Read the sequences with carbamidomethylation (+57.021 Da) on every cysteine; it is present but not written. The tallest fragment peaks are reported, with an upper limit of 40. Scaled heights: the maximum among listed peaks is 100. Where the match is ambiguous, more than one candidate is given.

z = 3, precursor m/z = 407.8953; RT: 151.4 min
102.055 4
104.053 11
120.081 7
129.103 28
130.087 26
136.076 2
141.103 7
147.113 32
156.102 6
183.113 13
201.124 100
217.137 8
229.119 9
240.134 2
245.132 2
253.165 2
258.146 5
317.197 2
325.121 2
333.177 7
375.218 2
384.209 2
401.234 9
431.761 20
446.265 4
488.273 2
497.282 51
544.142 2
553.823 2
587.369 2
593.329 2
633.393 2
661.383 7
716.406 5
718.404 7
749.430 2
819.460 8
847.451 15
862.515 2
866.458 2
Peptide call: DLMLRFLGEK
Probability: 0.99
Formula: C55H92N14O15S
Monoisotopic mass: 1220.6587 Da
Precursor mass error: +4.4 ppm
Intensity explained: 79%
Source protein: Trafficking protein particle complex subunit 12 (TRAPPC12, Q8WVT3)
Neutral mass: 1220.664 Da
Order not fixed by the main ion series: G8-E9
Assignments: y1 (147.11) | y3 (333.18) | y4 (446.27) | y5 (593.33) | y6 (749.43) | y6(2+) (375.22) | y7 (862.52) | y7(2+) (431.76) | y8(2+) (497.28) | y9(2+) (553.82) | b2 (229.12) | y1-H2O (129.10) | y1-NH3 (130.09) | y2-H2O (258.15) | y8-H2O(2+) (488.27) | a2 (201.12) | int(LM-CO) (217.14) | int(LM) (245.13) | int(MLR) (401.23) | immonium E (102.06) | immonium M (104.05) | immonium F (120.08)

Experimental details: The sample under study is from Homo sapiens. Sample details: method: Q Exactive, LC-MS/MS. Protein digestion was performed with trypsin. The fragments were produced by HCD.